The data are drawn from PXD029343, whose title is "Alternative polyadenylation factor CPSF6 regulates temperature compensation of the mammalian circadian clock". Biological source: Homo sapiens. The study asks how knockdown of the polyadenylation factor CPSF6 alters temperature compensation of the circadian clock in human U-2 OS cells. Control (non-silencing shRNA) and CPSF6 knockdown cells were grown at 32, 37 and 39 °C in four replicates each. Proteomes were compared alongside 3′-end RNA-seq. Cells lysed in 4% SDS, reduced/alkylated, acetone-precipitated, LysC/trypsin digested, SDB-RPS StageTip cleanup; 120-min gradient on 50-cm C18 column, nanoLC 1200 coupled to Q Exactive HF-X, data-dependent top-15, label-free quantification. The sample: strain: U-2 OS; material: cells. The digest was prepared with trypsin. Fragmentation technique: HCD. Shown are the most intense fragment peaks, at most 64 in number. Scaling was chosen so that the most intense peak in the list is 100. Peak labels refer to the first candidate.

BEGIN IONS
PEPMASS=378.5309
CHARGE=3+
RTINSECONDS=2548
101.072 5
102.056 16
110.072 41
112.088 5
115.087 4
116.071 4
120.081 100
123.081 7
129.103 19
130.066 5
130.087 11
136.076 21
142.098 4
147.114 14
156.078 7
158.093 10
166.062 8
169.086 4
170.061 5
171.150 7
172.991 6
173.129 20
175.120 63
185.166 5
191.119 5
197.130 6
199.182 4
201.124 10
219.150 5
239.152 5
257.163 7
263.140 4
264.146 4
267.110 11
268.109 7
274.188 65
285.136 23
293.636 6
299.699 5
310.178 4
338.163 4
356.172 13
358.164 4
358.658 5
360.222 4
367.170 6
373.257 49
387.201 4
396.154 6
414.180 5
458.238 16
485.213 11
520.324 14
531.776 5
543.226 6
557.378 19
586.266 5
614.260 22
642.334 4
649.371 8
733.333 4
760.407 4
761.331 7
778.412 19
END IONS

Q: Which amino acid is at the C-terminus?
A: R, that is, arginine.

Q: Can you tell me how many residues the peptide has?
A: The peptide has 9 residues.

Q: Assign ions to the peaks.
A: 175.12 = y1; 274.19 = y2; 373.26 = y3; 520.32 = y4; 649.37 = y5; 778.41 = y6; 458.24 = y7^2; 531.78 = y8^2; 356.17 = b3; 485.21 = b4; 614.26 = b5; 761.33 = b6; 158.09 = y1-NH3; 257.16 = y2-NH3; 760.41 = y6-H2O; 338.16 = b3-H2O; 191.12 = a2; 586.27 = a5; 733.33 = a6; 267.11 = int(HE); 285.14 = int(FH); 396.15 = int(HEE); 414.18 = int(FHE); 543.23 = int(FHEE); 102.06 = immonium E; 110.07 = immonium H; 112.09 = immonium R-NH3; 120.08 = immonium F

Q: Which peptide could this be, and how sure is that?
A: AFHEEFVVR 99%

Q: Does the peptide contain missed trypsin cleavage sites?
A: No missed sites.

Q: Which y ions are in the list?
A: y1, y2, y3, y4, y5, y6, y7 and y8.

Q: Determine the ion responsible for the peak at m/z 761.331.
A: The m/z 761.331 peak is b6, meaning the first 6 residues (AFHEEF), charge 1+.

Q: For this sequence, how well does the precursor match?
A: The expected m/z is 378.5295, making the error +3.8 ppm.